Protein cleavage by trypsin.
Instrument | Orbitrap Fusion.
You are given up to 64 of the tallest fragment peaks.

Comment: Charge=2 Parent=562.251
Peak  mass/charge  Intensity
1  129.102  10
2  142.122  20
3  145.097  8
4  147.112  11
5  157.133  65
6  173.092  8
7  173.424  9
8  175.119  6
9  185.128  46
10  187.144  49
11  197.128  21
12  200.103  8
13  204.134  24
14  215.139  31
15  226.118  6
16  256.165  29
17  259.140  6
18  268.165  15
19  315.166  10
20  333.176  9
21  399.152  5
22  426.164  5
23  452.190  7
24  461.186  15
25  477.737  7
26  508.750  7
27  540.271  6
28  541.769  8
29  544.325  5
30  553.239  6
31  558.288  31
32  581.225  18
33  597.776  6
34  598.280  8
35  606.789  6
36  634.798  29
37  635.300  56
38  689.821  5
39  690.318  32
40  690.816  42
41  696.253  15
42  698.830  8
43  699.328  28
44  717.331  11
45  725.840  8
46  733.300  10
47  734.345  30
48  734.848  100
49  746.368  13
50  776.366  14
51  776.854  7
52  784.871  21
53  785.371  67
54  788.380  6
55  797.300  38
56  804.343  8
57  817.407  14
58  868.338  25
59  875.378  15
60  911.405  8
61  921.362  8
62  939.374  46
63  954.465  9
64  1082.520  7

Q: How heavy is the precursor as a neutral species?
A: With 1.00728 as the proton mass, (m/z − 1.00728) × 2 = 1122.487 Da.

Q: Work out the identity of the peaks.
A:
129.102,y1-18
147.112,y1
157.133,a2
185.128,b2
256.165,b3
399.152,y7(2+)
426.164,y8-17(2+)
461.186,y9-18(2+)
553.239,prec-18(2+)
581.225,y5
696.253,y6
733.300,y7-64
797.300,y7
804.343,y8-64
868.338,y8
875.378,y9-64
921.362,y9-18
939.374,y9

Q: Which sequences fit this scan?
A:
  ALAATDGDM[Oxidation]DK (prob. 0.99)
Probably mixed in: ITAQGEGAHASTPQEGK (3+), giving y2 204.134, b2 215.139, y3 333.176, y5 558.288, y7 746.368, y8 817.407, y9 954.465, y11 1082.520